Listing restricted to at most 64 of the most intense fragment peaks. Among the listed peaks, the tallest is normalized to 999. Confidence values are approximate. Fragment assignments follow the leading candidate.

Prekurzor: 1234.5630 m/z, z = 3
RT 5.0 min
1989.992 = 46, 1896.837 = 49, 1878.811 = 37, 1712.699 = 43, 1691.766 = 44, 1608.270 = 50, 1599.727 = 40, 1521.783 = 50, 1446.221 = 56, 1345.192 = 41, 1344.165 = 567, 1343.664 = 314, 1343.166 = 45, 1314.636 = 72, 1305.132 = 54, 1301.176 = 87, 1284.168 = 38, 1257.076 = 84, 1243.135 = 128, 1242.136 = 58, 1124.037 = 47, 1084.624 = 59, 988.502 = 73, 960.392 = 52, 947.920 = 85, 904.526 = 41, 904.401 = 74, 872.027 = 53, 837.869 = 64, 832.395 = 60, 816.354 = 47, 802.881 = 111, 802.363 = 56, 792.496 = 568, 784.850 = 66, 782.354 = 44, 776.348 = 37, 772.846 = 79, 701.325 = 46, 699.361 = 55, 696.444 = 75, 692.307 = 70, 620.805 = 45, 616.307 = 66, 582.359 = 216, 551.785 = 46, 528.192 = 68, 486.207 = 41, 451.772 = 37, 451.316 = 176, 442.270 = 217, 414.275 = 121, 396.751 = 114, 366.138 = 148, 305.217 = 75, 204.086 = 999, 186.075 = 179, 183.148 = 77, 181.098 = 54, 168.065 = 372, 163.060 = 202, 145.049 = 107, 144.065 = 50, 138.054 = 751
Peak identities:
451.316	y1+ +K[TMTpro]
582.359	y2+ +M
792.496	y4+ +PL
396.751	y4++
442.270	b1+ +[TMTpro]-H
699.361	b3+ +PC[Carbamidomethyl]
782.354	b10++
1691.766	b11+ +Q
692.307	b9-NH3++
837.869	b11-NH3++
414.275	a1+
138.054	HexNAc fragment oxonium
144.065	HexNAc fragment oxonium
168.065	HexNAc-2H2O oxonium
186.075	HexNAc-H2O oxonium
204.086	HexNAc oxonium
366.138	HexHexNAc oxonium
528.192	Hex2HexNAc oxonium
1242.136	Y0++
1343.664	Y1++
1344.165	Y1++ 13C
Rank 1: [TMTpro]-HPC[Carbamidomethyl]N[Glycan:HexNAc2Hex5]ITEEDYQPLMK[TMTpro] isolated at M+2
Estimated confidence: fairly high
Mods: a TMTpro tag on the N-terminus, carbamidomethylation on C3, an N-glycan of composition HexNAc2Hex5 on N4 and a TMTpro tag on K15 | Chemical formula: C142[13C]14H249N25[15N]4O68S2 | Calculated mass: 3698.6710 Da | Source protein: ADP-ribosyl cyclase/cyclic ADP-ribose hydrolase 1 (CD38, P28907) | Location: 97-111 | Organism: Homo sapiens | Measured neutral mass: 3700.667 Da (M+2 peak) | Residues the ladder does not order: P2-C3, N4-Y10, P12-L13

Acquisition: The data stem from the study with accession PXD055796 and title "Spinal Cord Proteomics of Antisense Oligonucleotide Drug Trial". Species of origin: Homo sapiens. Digest: trypsin. For these measurements the instrument was Orbitrap Astral and fragmentation was done by HCD.